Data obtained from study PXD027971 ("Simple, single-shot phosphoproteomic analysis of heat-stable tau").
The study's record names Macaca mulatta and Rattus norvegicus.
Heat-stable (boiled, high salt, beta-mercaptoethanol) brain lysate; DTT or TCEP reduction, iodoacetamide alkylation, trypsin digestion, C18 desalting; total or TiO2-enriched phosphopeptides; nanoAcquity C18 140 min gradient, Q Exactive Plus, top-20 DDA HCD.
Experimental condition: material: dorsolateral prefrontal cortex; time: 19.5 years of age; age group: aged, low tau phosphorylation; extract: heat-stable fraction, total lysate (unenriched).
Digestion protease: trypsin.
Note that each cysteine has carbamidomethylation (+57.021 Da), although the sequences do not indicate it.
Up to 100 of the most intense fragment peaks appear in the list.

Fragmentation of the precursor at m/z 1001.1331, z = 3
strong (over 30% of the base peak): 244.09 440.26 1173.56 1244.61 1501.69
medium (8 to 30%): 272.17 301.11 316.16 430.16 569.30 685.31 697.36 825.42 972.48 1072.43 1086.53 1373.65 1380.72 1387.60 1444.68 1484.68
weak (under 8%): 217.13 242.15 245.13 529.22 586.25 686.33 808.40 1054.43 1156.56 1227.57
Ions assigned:
- y(2), 272.17
- y(4), 440.26
- y(5), 569.30
- y(6), 697.36
- y(7), 825.42
- y(8), 972.48
- y(9), 1086.53
- y(10), 1173.56
- y(11), 1244.61
- y(12), 1373.65
- y(13), 1444.68
- y(14), 1501.69
- b(2), 244.09
- b(3), 301.11
- b(4), 430.16
- b(5), 529.22
- b(6), 586.25
- b(7), 685.31
- b(10), 1072.43
- b(13), 1387.60
- y(7)-NH3, 808.40
- y(10)-NH3, 1156.56
- y(11)-NH3, 1227.57
- y(14)-NH3, 1484.68
- b(10)-H2O, 1054.43
- int PF-CO, 217.13
- int ALG, 242.15
- int PF, 245.13
- int PFA, 316.16
First choice: DQGEVGVEEEPFALGAEASNFQQEPAPR - 99%
Formula: C129H193N35O48 | Precursor error: +1.2 ppm | Bond coverage: 20 of 27 | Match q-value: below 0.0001 | Neutral mass: 3000.377 Da